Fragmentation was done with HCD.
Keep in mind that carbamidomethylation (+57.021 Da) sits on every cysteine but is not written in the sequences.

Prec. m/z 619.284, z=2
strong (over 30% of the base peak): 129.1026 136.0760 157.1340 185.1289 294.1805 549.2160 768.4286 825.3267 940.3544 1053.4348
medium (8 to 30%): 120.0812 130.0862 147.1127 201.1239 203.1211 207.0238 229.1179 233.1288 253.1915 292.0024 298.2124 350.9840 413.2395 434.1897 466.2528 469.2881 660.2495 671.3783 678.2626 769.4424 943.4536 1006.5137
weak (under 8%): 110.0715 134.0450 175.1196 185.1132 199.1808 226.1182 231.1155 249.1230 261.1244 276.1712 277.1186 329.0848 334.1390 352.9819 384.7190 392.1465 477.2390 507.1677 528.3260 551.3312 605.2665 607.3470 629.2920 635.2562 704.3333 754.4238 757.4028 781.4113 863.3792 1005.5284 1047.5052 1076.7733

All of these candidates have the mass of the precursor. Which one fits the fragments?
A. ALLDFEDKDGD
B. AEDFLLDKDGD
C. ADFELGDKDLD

Option: A; peptide: ALLDFEDKDGD.

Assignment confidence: 99%
Peaks accounted for: 120.0812 Imm-F | 134.0450 y1 | 157.1340 a2 | 185.1289 b2 | 201.1239 int LD-CO | 229.1179 int LD | 249.1230 int FE-CO | 277.1186 int FE | 298.2124 b3 | 392.1465 int DFE | 413.2395 b4 | 434.1897 y4 | 549.2160 y5 | 660.2495 y6-H2O | 678.2626 y6 | 825.3267 y7 | 940.3544 y8 | 1047.5052 b9 | 1053.4348 y9